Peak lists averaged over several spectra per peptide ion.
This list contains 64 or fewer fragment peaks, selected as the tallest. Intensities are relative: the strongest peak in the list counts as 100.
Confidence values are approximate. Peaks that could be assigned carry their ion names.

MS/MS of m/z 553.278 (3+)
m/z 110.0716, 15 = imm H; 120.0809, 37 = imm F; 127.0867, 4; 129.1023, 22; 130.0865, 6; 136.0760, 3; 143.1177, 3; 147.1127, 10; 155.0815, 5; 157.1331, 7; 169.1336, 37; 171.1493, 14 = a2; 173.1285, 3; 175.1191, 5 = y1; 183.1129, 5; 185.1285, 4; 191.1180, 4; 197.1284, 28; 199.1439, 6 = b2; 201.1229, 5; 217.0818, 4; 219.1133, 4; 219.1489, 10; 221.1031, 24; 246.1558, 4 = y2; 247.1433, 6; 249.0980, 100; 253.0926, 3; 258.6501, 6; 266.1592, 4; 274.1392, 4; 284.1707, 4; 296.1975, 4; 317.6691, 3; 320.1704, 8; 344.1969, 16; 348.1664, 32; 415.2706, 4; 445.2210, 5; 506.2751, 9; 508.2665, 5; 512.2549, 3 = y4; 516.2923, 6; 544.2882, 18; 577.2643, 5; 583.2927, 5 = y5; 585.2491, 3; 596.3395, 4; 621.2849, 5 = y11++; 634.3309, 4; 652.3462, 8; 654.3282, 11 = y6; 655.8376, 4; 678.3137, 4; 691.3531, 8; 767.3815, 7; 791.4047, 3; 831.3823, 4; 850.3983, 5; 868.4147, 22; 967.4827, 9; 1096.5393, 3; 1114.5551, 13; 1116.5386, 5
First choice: VVFATDEELAAHEAR (0.90); else VVFATDEEIAAHEAR (0.05)
Molecular formula: C72H112N20O25
Monoisotopic mass: 1656.8107 Da
Intensity explained: 16%

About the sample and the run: In terms of species, the sample is from Escherichia coli. The fragmentation method was HCD.